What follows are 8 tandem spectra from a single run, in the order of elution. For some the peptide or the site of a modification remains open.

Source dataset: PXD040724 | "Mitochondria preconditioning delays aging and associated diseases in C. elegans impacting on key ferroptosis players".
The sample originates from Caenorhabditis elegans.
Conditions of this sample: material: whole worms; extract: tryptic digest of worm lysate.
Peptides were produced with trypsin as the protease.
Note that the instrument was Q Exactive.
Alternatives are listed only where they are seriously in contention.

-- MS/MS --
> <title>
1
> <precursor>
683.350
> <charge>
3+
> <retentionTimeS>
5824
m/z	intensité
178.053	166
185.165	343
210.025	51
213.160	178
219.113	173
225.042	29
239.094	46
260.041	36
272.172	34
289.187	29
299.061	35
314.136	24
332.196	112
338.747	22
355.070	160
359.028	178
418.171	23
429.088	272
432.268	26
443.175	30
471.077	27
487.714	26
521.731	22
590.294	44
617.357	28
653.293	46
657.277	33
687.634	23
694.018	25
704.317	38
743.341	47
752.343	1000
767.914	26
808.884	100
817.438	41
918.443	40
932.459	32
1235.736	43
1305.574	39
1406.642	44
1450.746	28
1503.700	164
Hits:
- VLFAIPTDEEDEAAEKAAK at M+1	99%
Calculated monoisotopic mass: 2046.0157 Da; Matched intensity: 63%; Bonds covered: 9 of 18
Peak identities: y3 (289.187); y6 (617.357); y8 (817.438); y9 (932.459); y12 (1305.574); y12++ (653.293); y13 (1406.642); y14 (1503.700); y14++ (752.343); y15++ (808.884); b2 (213.160); y14-H2O++ (743.341); a2 (185.165); internal-FA (219.113); internal-PTD (314.136); internal-LFA (332.196); internal-PTDE (443.175)

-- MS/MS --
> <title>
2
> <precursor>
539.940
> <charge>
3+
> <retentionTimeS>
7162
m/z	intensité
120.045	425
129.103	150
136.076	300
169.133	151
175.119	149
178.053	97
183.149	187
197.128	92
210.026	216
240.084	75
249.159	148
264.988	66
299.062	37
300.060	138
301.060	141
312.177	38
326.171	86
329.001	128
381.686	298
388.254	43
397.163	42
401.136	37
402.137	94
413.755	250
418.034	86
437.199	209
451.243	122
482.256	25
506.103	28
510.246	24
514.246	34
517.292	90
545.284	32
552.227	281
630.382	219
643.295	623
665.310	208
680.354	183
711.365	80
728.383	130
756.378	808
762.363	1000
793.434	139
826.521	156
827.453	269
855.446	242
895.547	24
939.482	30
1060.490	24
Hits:
- RNWGELVPIDMMR at M+1	99%
Calculated monoisotopic mass: 1615.7963 Da; Matched intensity: 54%; Bonds covered: 8 of 12
Peak identities: y1 (175.119); y3 (437.199); y4 (552.227); y5 (665.310); y6 (762.363); y6++ (381.686); b4 (514.246); b5 (643.295); b6 (756.378); b7 (855.446); a6 (728.383); a7 (827.453); internal-VP-CO (169.133); internal-VP (197.128); internal-PID (326.171)

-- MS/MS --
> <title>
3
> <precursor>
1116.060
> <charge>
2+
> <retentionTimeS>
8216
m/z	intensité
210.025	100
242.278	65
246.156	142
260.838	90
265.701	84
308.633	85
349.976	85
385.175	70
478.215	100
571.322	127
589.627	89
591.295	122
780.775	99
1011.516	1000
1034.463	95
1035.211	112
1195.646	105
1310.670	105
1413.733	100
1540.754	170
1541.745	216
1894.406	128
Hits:
- LGC(cam)FLVTEDALPSAGQPLDAR at M+1	90%
Calculated monoisotopic mass: 2229.1100 Da; Matched intensity: 63%; Bonds covered: 8 of 20
Peak identities: y2 (246.156); y5 (571.322); y10 (1011.516); y12 (1195.646); y13 (1310.670); y15 (1540.754); b4 (478.215); b5 (591.295); y15 isotope (1541.745)

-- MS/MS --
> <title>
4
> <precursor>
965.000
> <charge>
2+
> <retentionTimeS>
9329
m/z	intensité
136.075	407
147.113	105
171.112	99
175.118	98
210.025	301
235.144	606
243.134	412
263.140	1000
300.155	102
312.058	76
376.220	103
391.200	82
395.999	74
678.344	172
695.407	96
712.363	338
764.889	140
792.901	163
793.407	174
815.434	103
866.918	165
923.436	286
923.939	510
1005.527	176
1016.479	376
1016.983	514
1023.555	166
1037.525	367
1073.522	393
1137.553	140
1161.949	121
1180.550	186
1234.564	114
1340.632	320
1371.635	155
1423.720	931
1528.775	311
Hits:
- YVLEPTGYWYLGELPK at M+1	40%
- other	60%
Peak identities: y1 (147.113); y8 (1005.527); y12 (1423.720); y12++ (712.363); b2 (263.140); b3 (376.220); b8 (923.436); a2 (235.144); internal-LG (171.112); internal-LE (243.134); internal-LGE (300.155); imm. Y (136.075)

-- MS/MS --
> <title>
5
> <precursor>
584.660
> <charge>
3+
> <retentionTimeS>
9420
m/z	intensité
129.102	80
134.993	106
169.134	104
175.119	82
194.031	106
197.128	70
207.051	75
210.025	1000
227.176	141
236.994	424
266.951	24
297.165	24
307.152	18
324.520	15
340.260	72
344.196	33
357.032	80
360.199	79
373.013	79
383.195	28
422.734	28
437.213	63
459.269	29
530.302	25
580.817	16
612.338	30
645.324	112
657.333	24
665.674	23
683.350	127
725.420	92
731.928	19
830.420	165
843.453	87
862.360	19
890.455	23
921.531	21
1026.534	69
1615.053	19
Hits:
- TKLPDGIPVFVFFDR at M+1	90%
Calculated monoisotopic mass: 1749.9454 Da; Matched intensity: 18%; Bonds covered: 6 of 14
Peak identities: y1 (175.119); y3 (437.213); y5 (683.350); y6 (830.420); y8 (1026.534); b6 (612.338); b7 (725.420); b9 (921.531)

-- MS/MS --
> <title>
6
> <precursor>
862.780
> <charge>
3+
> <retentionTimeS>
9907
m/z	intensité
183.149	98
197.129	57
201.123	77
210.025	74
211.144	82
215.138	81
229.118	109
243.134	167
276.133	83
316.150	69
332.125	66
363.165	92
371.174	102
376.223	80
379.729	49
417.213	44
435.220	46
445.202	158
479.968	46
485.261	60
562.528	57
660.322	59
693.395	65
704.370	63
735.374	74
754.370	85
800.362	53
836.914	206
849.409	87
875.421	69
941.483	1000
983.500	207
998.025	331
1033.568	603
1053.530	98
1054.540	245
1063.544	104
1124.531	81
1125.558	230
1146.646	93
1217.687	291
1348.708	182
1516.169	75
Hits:
- LDSFQLPLC(cam)YMALPKDELYIR at M+1	90%
Calculated monoisotopic mass: 2584.3070 Da; Matched intensity: 56%; Bonds covered: 8 of 20
Peak identities: y5 (693.395); y8 (1033.568); y9 (1146.646); y10 (1217.687); y15++ (941.483); y16++ (998.025); b2 (229.118); b3 (316.150); a2 (201.123); internal-LP-CO (183.149); internal-LP (211.144); internal-EL-CO (215.138); internal-EL (243.134); internal-FQ (276.133); internal-SFQ (363.165); internal-PLC(cam) (371.174)

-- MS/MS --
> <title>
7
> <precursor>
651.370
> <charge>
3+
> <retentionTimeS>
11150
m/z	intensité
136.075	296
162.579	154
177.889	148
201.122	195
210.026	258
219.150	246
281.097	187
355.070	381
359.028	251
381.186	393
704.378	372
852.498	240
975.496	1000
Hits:
- VFYLIGLGLGDVEDITVK at M+1	60%
- other	40%
Peak identities: y6 (704.378); y9 (975.496); a2 (219.150); internal-TV (201.122); imm. Y (136.075)

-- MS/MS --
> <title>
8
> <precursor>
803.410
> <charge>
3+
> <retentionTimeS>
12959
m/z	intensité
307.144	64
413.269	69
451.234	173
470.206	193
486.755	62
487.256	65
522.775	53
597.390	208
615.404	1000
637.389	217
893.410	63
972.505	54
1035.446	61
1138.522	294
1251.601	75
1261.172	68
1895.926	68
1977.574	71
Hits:
- TNETALTVAAAILGSTYFLYC(cam)K at M+1	90%
Calculated monoisotopic mass: 2406.2141 Da; Matched intensity: 26%; Bonds covered: 6 of 21
Peak identities: y2 (307.144); y3 (470.206); y6 (893.410); y9 (1138.522); y10 (1251.601); b10 (972.505)